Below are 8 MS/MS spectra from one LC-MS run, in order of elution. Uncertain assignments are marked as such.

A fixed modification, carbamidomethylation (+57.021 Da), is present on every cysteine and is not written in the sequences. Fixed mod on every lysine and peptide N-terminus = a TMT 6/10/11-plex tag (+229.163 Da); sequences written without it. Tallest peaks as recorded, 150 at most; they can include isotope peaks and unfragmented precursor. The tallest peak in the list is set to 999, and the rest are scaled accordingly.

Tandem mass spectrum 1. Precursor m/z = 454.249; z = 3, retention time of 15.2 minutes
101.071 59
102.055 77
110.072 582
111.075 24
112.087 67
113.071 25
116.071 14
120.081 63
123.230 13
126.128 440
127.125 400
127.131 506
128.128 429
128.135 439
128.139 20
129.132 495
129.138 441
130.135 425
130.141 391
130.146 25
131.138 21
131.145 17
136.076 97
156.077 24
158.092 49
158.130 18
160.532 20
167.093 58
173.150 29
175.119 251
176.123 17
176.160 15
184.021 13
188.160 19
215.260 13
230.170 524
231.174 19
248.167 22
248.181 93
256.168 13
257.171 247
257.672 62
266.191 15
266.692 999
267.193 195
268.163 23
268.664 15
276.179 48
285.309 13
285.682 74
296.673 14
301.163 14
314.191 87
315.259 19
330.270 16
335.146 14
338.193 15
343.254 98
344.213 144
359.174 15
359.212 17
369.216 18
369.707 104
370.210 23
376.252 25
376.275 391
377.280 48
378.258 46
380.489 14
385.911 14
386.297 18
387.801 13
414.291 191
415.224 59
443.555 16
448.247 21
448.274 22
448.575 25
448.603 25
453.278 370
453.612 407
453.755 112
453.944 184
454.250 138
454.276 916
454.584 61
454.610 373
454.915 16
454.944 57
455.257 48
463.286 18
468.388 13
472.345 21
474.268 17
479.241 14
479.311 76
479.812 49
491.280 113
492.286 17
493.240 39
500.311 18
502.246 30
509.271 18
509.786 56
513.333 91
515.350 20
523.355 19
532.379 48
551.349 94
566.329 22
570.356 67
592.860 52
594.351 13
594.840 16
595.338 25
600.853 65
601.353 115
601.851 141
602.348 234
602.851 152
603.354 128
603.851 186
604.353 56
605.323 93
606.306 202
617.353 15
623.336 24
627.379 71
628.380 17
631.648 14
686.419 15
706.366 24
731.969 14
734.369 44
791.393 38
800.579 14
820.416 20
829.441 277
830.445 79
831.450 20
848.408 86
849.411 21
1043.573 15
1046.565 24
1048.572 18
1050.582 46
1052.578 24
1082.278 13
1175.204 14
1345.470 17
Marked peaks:
y1+ 376.275
y2+ 513.333
y2++ 257.171
y3+ 570.356
y3++ 285.682
y4+ 627.379
y4++ 314.191
y7++ 509.271
b1+ 344.213
b2+ 491.280
b3+ 606.306
b4+ 734.369
b5+ 791.393
b6+ 848.408
b7++ 493.240
y5-NH3++ 369.707
a2+ 463.286
a6+ 820.416
prec-H2O+++ 448.247
prec-NH3+++ 448.575
prec+++ 454.250
imm(Q) 101.071
imm(H) 110.072
imm(F) 120.081
tag ion 230.170
tag reporter 126.128
tag reporter 127.125
tag reporter 127.131
tag reporter 128.128
tag reporter 128.135
tag reporter 128.139
tag reporter 129.132
tag reporter 129.138
tag reporter 130.135
tag reporter 130.141
tag reporter 130.146
tag reporter 131.138
tag reporter 131.145
imm(H) isotope 111.075
tag ion isotope 231.174
y2++ isotope 257.672
y5-NH3++ isotope 370.210
y1+ isotope 377.280
prec+++ isotope 454.584
prec+++ 2nd isotope 454.915
b2+ isotope 492.286
y4+ isotope 628.380
b6+ isotope 849.411
Potential peptides:
1. NFN(deam)QGGHK [0.70]
2. NFNQ(deam)GGHK [0.25]
The doubt is over which residue is modified.

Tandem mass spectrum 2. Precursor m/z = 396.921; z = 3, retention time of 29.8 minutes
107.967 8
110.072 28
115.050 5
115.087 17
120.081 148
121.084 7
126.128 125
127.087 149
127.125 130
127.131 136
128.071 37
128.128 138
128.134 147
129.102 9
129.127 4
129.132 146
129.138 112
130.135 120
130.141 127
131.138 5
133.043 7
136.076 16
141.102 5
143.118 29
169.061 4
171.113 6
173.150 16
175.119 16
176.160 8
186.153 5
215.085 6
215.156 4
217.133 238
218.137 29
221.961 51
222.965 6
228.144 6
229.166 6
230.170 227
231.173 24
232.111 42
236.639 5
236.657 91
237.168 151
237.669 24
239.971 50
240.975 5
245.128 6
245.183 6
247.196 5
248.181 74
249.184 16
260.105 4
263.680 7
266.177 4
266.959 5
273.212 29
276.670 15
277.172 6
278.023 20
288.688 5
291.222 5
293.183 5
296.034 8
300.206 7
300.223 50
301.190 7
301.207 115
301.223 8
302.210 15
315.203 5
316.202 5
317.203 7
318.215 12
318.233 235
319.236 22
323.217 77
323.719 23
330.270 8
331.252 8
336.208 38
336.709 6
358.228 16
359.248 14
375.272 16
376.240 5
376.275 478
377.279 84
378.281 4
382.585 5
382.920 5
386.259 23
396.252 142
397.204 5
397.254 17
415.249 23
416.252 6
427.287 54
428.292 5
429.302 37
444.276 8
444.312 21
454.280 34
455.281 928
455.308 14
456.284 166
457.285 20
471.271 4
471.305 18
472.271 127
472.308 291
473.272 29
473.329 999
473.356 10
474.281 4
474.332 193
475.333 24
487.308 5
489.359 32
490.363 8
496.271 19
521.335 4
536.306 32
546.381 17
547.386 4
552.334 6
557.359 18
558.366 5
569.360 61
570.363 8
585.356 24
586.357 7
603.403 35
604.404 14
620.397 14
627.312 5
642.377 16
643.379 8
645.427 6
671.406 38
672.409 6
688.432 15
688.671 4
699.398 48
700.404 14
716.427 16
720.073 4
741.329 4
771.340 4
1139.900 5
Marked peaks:
y1+ 376.275
y2+ 489.359
y2++ 245.183
y3+ 546.381
y4+ 603.403
b1+ 358.228
b2+ 415.249
b3+ 472.271
b4+ 585.356
b5+ 642.377
b6+ 699.398
y1-NH3+ 359.248
a3+ 444.276
a4+ 557.359
a6+ 671.406
tag ion 230.170
tag reporter 126.128
tag reporter 127.125
tag reporter 127.131
tag reporter 128.128
tag reporter 128.134
tag reporter 129.127
tag reporter 129.132
tag reporter 129.138
tag reporter 130.135
tag reporter 130.141
tag reporter 131.138
tag ion isotope 231.173
y1+ isotope 377.279
y1+ 2nd isotope 378.281
b2+ isotope 416.252
b3+ isotope 473.272
y2+ isotope 490.363
y3+ isotope 547.386
a4+ isotope 558.366
b4+ isotope 586.357
y4+ isotope 604.404
b5+ isotope 643.379
a6+ isotope 672.409
b6+ isotope 700.404
Potential peptides:
1. QGGLGGLK via the M+1 peak [0.99]
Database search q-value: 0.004
Stretches of unproven order: none

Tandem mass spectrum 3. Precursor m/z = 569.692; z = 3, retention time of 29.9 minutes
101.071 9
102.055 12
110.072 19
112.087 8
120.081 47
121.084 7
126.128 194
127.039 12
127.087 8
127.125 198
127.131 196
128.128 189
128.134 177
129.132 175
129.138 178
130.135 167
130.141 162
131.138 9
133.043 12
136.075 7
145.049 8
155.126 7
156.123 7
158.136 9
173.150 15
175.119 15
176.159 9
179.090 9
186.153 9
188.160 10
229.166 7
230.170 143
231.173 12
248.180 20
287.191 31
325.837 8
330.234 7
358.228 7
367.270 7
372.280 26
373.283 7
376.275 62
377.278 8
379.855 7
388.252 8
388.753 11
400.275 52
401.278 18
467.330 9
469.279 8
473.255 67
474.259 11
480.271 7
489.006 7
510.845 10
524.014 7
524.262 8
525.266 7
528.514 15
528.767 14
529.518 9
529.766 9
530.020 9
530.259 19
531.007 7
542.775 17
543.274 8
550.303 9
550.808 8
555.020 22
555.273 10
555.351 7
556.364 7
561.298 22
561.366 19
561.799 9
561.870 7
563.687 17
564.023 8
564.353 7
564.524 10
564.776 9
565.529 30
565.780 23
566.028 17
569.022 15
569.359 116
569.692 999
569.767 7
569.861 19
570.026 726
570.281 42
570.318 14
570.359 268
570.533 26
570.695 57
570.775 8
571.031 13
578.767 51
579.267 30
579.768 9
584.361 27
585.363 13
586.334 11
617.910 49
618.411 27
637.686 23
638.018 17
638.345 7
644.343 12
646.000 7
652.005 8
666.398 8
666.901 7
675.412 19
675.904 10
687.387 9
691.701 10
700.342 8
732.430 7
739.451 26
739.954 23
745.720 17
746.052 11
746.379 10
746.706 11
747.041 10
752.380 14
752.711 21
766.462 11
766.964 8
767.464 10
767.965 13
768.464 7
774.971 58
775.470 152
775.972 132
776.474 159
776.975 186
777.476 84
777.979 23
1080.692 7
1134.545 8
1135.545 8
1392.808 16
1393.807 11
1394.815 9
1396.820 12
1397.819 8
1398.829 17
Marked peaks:
y1+ 376.275
y4++ 467.330
y5++ 510.845
y7++ 617.910
b1+ 358.228
b2+ 473.255
b4+ 687.387
b8++ 666.398
a1+ 330.234
prec-H2O+++ 563.687
prec+++ 569.692
imm(Q) 101.071
tag ion 230.170
tag reporter 126.128
tag reporter 127.125
tag reporter 127.131
tag reporter 128.128
tag reporter 128.134
tag reporter 129.132
tag reporter 129.138
tag reporter 130.135
tag reporter 130.141
tag reporter 131.138
tag ion isotope 231.173
y1+ isotope 377.278
b2+ isotope 474.259
prec-H2O+++ isotope 564.023
prec-H2O+++ 2nd isotope 564.353
prec+++ isotope 570.026
prec+++ 2nd isotope 570.359
prec+++ 3rd isotope 570.695
y7++ isotope 618.411
b8++ isotope 666.901
Potential peptides:
1. QDTISSKLK [0.45]

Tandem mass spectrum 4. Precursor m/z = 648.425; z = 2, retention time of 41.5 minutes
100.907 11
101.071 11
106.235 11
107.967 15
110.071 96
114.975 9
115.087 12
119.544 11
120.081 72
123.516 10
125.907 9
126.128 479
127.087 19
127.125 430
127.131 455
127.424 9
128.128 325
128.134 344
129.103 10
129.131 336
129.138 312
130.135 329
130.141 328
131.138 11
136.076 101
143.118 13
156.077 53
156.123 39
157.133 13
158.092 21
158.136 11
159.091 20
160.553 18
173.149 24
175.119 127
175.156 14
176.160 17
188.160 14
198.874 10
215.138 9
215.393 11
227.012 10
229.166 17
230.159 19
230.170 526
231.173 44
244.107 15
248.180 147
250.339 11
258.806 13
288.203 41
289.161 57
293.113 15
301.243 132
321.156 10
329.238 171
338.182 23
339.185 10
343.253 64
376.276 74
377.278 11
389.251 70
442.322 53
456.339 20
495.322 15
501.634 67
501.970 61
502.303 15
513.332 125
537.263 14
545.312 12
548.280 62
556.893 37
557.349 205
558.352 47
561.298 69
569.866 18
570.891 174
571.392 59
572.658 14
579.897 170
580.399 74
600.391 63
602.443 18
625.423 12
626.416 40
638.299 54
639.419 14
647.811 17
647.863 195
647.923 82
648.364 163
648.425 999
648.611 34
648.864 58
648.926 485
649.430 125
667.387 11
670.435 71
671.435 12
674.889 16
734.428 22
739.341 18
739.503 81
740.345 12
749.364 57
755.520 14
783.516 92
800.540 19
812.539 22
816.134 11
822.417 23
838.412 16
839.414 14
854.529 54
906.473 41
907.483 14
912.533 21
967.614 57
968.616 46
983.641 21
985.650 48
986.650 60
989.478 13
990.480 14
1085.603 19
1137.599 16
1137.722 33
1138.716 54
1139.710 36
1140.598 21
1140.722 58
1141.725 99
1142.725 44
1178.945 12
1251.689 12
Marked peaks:
y1+ 156.077
y2+ 513.332
y3+ 626.416
y4+ 739.503
y5+ 854.529
y6+ 967.614
b1+ 329.238
b2+ 442.322
b3+ 557.349
b4+ 670.435
b5+ 783.516
b6++ 570.891
y2-H2O+ 495.322
a1+ 301.243
a5+ 755.520
prec-H2O++ 639.419
prec++ 648.425
imm(H) 110.071
tag ion 230.170
tag reporter 126.128
tag reporter 127.125
tag reporter 127.131
tag reporter 128.128
tag reporter 128.134
tag reporter 129.131
tag reporter 129.138
tag reporter 130.135
tag reporter 130.141
tag reporter 131.138
tag ion isotope 231.173
b3+ isotope 558.352
b6++ isotope 571.392
prec++ isotope 648.926
prec++ 2nd isotope 649.430
b4+ isotope 671.435
y6+ isotope 968.616
Potential peptides:
1. VIDLIKH [0.99]
Stretches of unproven order: none

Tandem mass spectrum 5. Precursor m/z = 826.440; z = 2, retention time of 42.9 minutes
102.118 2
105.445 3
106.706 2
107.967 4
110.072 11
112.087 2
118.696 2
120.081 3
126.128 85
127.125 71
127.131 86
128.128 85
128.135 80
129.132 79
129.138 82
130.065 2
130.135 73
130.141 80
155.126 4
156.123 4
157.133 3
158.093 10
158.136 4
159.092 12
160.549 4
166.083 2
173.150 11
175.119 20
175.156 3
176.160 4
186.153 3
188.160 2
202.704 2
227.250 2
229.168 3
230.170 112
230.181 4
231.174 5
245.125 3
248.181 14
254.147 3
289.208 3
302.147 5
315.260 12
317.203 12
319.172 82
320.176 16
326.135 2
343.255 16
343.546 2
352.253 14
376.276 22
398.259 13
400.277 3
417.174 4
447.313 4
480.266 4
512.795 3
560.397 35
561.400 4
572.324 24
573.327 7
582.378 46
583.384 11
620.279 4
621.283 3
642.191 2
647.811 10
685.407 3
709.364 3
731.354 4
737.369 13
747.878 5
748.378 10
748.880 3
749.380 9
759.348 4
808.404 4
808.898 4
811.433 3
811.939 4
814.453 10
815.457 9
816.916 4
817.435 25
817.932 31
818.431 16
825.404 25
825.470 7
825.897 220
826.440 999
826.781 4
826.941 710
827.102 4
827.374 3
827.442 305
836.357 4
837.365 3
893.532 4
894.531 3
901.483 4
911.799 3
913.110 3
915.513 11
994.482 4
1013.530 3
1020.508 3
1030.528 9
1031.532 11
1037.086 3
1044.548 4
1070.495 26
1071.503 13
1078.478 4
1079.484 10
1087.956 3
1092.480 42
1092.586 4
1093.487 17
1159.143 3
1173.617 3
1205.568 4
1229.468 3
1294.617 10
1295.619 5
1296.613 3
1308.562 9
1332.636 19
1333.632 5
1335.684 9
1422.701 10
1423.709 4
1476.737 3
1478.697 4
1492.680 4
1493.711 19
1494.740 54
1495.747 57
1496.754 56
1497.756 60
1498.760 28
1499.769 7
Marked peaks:
y1+ 376.276
y2+ 447.313
y3+ 560.397
y6+ 915.513
y7+ 1044.548
y9+ 1335.684
b1+ 317.203
b2+ 480.266
b4+ 737.369
b5+ 808.404
b7+ 1092.480
b8+ 1205.568
a1+ 289.208
prec-H2O++ 817.435
prec-NH3++ 817.932
prec++ 826.440
imm(F) 120.081
tag ion 230.170
tag reporter 126.128
tag reporter 127.125
tag reporter 127.131
tag reporter 128.128
tag reporter 128.135
tag reporter 129.132
tag reporter 129.138
tag reporter 130.135
tag reporter 130.141
tag ion isotope 231.174
y3+ isotope 561.400
prec-NH3++ isotope 818.431
prec++ isotope 826.941
prec++ 2nd isotope 827.442
b7+ isotope 1093.487
Potential peptides:
1. SYQEAFDIAK with a sodium ion in place of a proton (+21.982 Da); the site is not settled [0.90]

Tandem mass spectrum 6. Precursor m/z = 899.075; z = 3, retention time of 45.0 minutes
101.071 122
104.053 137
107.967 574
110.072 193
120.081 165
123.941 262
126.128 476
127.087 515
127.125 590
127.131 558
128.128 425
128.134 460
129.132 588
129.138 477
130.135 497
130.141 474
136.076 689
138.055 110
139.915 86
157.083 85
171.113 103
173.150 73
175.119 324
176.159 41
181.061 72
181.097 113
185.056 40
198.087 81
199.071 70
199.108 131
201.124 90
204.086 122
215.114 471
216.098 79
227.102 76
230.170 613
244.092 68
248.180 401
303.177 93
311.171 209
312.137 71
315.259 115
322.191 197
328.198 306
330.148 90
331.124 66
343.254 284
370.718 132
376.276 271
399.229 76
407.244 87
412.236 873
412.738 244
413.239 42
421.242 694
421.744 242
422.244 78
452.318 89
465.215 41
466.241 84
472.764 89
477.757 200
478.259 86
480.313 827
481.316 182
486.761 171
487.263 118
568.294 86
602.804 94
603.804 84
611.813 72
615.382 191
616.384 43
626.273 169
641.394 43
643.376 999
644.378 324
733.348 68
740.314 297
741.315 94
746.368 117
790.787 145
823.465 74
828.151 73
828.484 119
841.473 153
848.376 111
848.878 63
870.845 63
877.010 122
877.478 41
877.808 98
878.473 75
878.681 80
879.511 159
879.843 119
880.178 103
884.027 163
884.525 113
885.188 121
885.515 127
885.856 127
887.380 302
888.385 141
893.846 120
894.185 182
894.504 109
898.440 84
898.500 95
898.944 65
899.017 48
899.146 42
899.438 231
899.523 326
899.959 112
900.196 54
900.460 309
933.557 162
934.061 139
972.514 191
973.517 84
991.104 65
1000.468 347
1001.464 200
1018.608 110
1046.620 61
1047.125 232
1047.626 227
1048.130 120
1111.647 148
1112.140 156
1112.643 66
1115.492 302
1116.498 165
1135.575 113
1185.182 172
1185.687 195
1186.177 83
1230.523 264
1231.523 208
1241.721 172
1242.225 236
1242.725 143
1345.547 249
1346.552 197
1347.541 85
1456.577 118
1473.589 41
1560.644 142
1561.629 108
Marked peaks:
y1+ 175.119
y2+ 303.177
y3+ 466.241
y4+ 626.273
y5+ 740.314
y6+ 887.380
y7+ 1000.468
y8+ 1115.492
y9+ 1230.523
y10+ 1345.547
y12+ 1560.644
b1+ 343.254
b2+ 480.313
b3+ 643.376
b3++ 322.191
b4++ 370.718
b5+ 841.473
b5++ 421.242
b6+ 972.514
b6++ 486.761
b7+ 1135.575
b7++ 568.294
b8++ 611.813
b10++ 733.348
b12++ 848.376
y11-NH3+ 1456.577
b5-H2O+ 823.465
b5-H2O++ 412.236
b6-H2O++ 477.757
b8-H2O++ 602.804
a1+ 315.259
a2+ 452.318
a3+ 615.382
int. PT-CO 171.113
int. PT-H2O 181.097
int. SQ-H2O 198.087
int. PT 199.108
int. SQ 216.098
int. QD 244.092
int. PTM-H2O 312.137
int. PTM 330.148
int. SQD 331.124
imm(Q) 101.071
imm(M) 104.053
imm(H) 110.072
imm(F) 120.081
imm(Y) 136.076
tag ion 230.170
tag reporter 126.128
tag reporter 127.125
tag reporter 127.131
tag reporter 128.128
tag reporter 128.134
tag reporter 129.132
tag reporter 129.138
tag reporter 130.135
tag reporter 130.141
b5-H2O++ isotope 412.738
b5-H2O++ 2nd isotope 413.239
b5++ isotope 421.744
b5++ 2nd isotope 422.244
b6-H2O++ isotope 478.259
b2+ isotope 481.316
b6++ isotope 487.263
a3+ isotope 616.384
b3+ isotope 644.378
y5+ isotope 741.315
b12++ isotope 848.878
y6+ isotope 888.385
b6+ isotope 973.517
y7+ isotope 1001.464
y8+ isotope 1116.498
y9+ isotope 1231.523
y10+ isotope 1346.552
Potential peptides:
1. IHYPTMYSQDN(deam)DLFNCYQR [0.99]
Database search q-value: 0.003
Stretches of unproven order: none

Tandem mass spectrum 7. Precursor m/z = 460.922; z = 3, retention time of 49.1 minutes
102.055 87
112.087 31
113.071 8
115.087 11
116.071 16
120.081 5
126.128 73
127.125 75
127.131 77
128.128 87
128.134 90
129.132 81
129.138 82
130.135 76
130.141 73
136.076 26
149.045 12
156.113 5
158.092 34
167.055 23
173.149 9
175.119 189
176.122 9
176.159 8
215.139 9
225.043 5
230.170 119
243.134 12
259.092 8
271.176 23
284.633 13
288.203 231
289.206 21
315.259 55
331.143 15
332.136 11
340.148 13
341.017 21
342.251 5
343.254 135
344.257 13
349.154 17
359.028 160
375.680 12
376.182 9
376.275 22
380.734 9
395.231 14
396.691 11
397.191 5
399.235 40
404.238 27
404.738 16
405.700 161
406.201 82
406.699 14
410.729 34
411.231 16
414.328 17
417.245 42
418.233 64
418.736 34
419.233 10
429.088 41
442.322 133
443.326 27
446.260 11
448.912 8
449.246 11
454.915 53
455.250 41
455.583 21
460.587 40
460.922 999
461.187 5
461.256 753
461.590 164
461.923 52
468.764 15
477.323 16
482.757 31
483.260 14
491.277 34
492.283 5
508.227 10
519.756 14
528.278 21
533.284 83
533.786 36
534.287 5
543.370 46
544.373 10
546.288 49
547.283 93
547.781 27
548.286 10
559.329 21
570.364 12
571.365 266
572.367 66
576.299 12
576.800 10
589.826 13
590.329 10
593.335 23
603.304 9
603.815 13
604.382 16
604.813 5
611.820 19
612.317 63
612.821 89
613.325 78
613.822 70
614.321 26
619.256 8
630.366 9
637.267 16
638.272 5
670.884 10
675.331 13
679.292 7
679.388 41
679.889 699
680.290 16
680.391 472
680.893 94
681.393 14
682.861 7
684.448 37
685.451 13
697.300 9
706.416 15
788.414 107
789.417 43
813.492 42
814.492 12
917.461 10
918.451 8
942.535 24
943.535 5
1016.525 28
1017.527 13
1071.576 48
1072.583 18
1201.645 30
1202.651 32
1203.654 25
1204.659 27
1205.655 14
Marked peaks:
y1+ 175.119
y2+ 288.203
y3+ 417.245
y4+ 546.288
y6++ 405.700
y8++ 519.756
b1+ 343.254
b2+ 442.322
b3+ 571.365
b4+ 684.448
y1-NH3+ 158.092
y2-NH3+ 271.176
y3-H2O+ 399.235
y4-H2O+ 528.278
y5-NH3+ 680.290
a1+ 315.259
a2+ 414.328
a3+ 543.370
prec-H2O+++ 454.915
prec+++ 460.922
imm(E) 102.055
imm(R-NH3) 112.087
tag ion 230.170
tag reporter 126.128
tag reporter 127.125
tag reporter 127.131
tag reporter 128.128
tag reporter 128.134
tag reporter 129.132
tag reporter 129.138
tag reporter 130.135
tag reporter 130.141
y1+ isotope 176.122
y2+ isotope 289.206
b1+ isotope 344.257
y6++ isotope 406.201
y6++ 2nd isotope 406.699
b2+ isotope 443.326
prec-H2O+++ isotope 455.250
prec-H2O+++ 2nd isotope 455.583
prec+++ isotope 461.256
prec+++ 2nd isotope 461.590
prec+++ 3rd isotope 461.923
a3+ isotope 544.373
b3+ isotope 572.367
b4+ isotope 685.451
Potential peptides:
1. IVELEEELR with a sodium ion in place of a proton (+21.982 Da); the site is not settled [0.90]

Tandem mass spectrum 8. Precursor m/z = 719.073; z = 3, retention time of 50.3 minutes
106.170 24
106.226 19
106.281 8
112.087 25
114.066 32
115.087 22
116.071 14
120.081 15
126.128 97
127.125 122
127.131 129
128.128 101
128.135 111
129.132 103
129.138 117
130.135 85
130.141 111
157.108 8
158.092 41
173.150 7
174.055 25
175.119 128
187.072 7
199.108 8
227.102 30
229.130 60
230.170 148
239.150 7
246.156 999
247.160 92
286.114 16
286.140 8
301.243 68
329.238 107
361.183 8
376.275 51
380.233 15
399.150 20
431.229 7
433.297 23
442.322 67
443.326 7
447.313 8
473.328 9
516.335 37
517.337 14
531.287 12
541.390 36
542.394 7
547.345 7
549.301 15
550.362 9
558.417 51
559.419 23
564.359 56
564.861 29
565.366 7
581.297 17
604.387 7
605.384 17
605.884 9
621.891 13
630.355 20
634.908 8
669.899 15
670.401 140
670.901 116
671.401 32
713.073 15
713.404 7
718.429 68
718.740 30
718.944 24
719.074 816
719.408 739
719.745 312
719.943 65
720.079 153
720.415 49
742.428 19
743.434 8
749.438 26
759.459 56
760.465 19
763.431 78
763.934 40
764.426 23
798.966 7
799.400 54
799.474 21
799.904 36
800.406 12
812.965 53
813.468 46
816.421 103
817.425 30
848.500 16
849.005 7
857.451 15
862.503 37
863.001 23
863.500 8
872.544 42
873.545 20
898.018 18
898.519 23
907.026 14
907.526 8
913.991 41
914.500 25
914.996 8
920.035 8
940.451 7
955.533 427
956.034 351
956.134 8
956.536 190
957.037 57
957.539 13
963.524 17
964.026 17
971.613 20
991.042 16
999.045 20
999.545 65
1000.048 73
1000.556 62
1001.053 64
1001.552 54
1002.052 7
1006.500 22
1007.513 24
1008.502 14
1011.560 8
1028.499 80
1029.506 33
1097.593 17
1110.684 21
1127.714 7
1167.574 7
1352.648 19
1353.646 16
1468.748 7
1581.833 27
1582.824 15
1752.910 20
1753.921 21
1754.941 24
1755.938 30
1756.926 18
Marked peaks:
y1+ 175.119
y2+ 246.156
y3+ 361.183
y5+ 531.287
y6+ 630.355
y8+ 816.421
y10+ 1028.499
y15++ 857.451
y16++ 913.991
b1+ 329.238
b2+ 442.322
b3+ 541.390
b4+ 759.459
b5+ 872.544
b6+ 971.613
b7+ 1127.714
b7++ 564.359
b9++ 670.401
b11++ 763.431
b12++ 812.965
b13++ 862.503
b14++ 898.018
b15++ 955.533
b16++ 991.042
y1-H2O+ 157.108
y1-NH3+ 158.092
y2-NH3+ 229.130
y8-NH3+ 799.400
y11-NH3+ 1167.574
b7-NH3+ 1110.684
a1+ 301.243
prec-H2O+++ 713.073
prec+++ 719.074
int. GE 187.072
int. GEV 286.140
int. PDGE 399.150
int. LVW(diox) 431.229
imm(R-NH3) 112.087
tag ion 230.170
tag reporter 126.128
tag reporter 127.125
tag reporter 127.131
tag reporter 128.128
tag reporter 128.135
tag reporter 129.132
tag reporter 129.138
tag reporter 130.135
tag reporter 130.141
y2+ isotope 247.160
b2+ isotope 443.326
b3+ isotope 542.394
b7++ isotope 564.861
b7++ 2nd isotope 565.366
b9++ isotope 670.901
b9++ 2nd isotope 671.401
prec-H2O+++ isotope 713.404
prec+++ isotope 719.408
prec+++ 2nd isotope 719.745
prec+++ 3rd isotope 720.079
b4+ isotope 760.465
b11++ isotope 763.934
y8-NH3+ isotope 800.406
b12++ isotope 813.468
y8+ isotope 817.425
b13++ isotope 863.001
b13++ 2nd isotope 863.500
b5+ isotope 873.545
b14++ isotope 898.519
y16++ isotope 914.500
y16++ 2nd isotope 914.996
b15++ isotope 956.034
b15++ 2nd isotope 956.536
b15++ 3rd isotope 957.037
y10+ isotope 1029.506
Potential peptides:
1. VLVW(diox)LVRPDGEVVADAR [0.90]
Stretches of unproven order: P8-D9, G10-E11

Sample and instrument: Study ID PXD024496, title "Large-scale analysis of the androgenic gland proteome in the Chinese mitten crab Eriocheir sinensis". Sample species: Eriocheir sinensis. Androgenic glands ground in liquid nitrogen, sonicated in lysis buffer, proteins digested; peptides likely fractionated and analysed by LC-MS/MS on a Q Exactive HF. Recorded for this sample: material: androgenic gland. The peptides result from digestion with trypsin. Note that the data were acquired on Q Exactive HF with HCD fragmentation.